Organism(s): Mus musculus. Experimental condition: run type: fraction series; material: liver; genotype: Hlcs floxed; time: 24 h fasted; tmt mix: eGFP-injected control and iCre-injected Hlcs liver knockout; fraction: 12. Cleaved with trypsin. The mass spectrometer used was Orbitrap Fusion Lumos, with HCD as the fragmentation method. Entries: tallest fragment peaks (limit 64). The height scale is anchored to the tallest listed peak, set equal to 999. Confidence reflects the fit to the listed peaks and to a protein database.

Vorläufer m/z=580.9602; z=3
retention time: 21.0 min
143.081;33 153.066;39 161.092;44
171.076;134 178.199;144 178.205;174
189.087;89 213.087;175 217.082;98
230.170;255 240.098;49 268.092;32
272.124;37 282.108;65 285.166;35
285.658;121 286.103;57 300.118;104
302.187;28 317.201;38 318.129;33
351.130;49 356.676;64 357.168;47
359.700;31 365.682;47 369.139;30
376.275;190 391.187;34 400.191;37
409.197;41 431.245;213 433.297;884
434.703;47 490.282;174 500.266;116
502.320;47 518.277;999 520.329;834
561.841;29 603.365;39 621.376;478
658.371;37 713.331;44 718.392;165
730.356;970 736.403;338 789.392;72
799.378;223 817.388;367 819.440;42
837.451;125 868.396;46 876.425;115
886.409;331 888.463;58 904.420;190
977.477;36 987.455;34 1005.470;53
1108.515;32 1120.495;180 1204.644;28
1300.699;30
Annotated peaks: 518.277 is b3, 730.356 is b5, 433.297 is y2, 520.329 is y3, 621.376 is y4, 817.388 is b6, 736.403 is y5, 886.409 is b7-H2O, 230.170 is intact tag, 799.378 is b6-H2O, 431.245 is b2, 904.420 is b7, 376.275 is y1, 1120.495 is b9, 213.087 is internal PD, 490.282 is a3, 718.392 is y5-H2O, 171.076 is internal ST-H2O, 837.451 is y6, 500.266 is b3-H2O, 876.425 is a7, 300.118 is internal SPD, 217.082 is internal TD, 189.087 is internal ST, 789.392 is a6, 282.108 is internal SPD-H2O, 1005.470 is b8, 502.320 is y3-H2O, 161.092 is internal ST-CO, 713.331 is b5-NH3, 819.440 is y6-H2O, 603.365 is y4-H2O, 317.201 is b1, 977.477 is a8, 987.455 is b8-H2O, 318.129 is internal TDT, 359.700 is y5-H2O^2, 302.187 is y4-H2O^2
Assignment: [+229.1629]-SNSPDSSTDTSGK[+229.1629]
Confidence: 0.99
Runners-up: none found
Elemental formula: C64[13C]8H119N17[15N]2O30
Precursor error: +0.5 ppm
Share of listed intensity explained: 86%
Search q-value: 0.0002
Protein match: Poly(A) RNA polymerase, mitochondrial (Mtpap, Q9D0D3)
Species: Mus musculus